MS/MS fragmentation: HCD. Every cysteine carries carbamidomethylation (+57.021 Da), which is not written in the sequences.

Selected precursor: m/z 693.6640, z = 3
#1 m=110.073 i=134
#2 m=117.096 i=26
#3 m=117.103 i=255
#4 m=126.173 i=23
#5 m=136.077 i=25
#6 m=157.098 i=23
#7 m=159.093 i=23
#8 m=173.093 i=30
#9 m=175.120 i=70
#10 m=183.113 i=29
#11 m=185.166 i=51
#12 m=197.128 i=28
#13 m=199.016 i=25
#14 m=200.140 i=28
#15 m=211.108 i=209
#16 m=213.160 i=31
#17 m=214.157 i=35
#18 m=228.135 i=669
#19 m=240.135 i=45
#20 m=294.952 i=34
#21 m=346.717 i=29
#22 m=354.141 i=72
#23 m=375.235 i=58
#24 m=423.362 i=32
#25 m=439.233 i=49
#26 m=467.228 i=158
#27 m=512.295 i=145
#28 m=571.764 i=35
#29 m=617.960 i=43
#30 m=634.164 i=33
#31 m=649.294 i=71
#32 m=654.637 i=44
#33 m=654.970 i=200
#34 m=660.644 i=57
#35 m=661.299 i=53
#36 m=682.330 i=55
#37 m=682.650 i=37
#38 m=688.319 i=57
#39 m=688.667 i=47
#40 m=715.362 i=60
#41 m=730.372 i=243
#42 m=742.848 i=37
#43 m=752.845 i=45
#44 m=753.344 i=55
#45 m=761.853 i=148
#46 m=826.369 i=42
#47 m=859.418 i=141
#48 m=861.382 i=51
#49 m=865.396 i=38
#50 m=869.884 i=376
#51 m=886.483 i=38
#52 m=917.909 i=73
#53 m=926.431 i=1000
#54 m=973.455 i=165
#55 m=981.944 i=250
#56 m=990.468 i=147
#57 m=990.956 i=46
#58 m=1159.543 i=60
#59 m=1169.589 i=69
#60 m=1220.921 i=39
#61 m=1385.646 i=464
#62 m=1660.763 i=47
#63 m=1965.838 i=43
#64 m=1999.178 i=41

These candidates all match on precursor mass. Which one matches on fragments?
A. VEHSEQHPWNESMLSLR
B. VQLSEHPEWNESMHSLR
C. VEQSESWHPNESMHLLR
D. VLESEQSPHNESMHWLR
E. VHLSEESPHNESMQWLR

B. Matched b and y ions: 3 for A, 14 for B, 2 for C, 3 for D and 3 for E.

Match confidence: firm, 99%
Identified fragments: 110.073 -> imm H; 159.093 -> imm W; 175.120 -> y1; 200.140 -> a2; 211.108 -> b2-NH3; 228.135 -> b2; 354.141 -> internal-SEH; 375.235 -> y3; 467.228 -> internal-LSEH; 512.295 -> y4; 571.764 -> y9-NH3^2+; 617.960 -> y15^3+; 660.644 -> y16^3+; 730.372 -> y6; 752.845 -> y12-H2O^2+; 753.344 -> y12-NH3^2+; 761.853 -> y12^2+; 826.369 -> y13^2+; 859.418 -> y7; 861.382 -> y14-NH3^2+; 869.884 -> y14^2+; 917.909 -> y15-NH3^2+; 926.431 -> y15^2+; 973.455 -> y8; 981.944 -> y16-NH3^2+; 990.468 -> y16^2+; 1159.543 -> y9; 1385.646 -> y11